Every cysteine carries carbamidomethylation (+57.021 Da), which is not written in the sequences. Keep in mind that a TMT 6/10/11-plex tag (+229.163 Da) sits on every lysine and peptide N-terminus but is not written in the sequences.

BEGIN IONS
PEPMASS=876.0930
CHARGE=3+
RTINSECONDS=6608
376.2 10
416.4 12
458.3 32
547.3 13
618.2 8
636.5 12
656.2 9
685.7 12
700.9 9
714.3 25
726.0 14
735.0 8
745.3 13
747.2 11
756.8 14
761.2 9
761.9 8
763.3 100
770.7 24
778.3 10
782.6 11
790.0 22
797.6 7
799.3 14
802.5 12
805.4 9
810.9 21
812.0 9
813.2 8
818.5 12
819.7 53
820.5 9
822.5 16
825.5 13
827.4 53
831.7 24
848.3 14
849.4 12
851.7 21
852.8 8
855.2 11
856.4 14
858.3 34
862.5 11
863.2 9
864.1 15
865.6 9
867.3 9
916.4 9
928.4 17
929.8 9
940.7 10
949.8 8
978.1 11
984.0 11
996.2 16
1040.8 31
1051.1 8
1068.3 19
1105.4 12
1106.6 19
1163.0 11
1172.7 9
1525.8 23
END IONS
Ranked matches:
#1 VS[Phospho]LQALEAEAEAGAETEAMLQR (confidence 90%)
PTMs: phosphorylation on S2; Elemental formula: C104[13C]4H182N28[15N]O42PS; Calculated mass: 2625.2560 Da; Error: +0.4 ppm; Bonds covered: 10 of 21; Source protein: NHS-like protein 3 (NHSL3, Q9P206); Organism: Homo sapiens; Order not fixed by the main ion series: V1-E11, Q21-R22
Matched peaks:
- 416.4: y3
- 547.3: y4
- 618.2: y5
- 747.2: y6
- 848.3: y7
- 1105.4: y10
- 726.0: b11(2+)
- 790.0: b13(2+)
- 825.5: b14(2+)
- 940.7: b16(2+)
- 1040.8: b18(2+)
- 1163.0: b20(2+)
- 996.2: b17-H2O(2+)

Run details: Origin (species): Homo sapiens. The sample: strain: HEK293T; material: cells; extract: phosphopeptide enrichment (Fe-NTA); fraction: 3. Proteins were digested with trypsin. Instrument used: Orbitrap Fusion Lumos. Fragmentation used: CID. Low-resolution MS/MS; allow 0.5 m/z on fragment masses.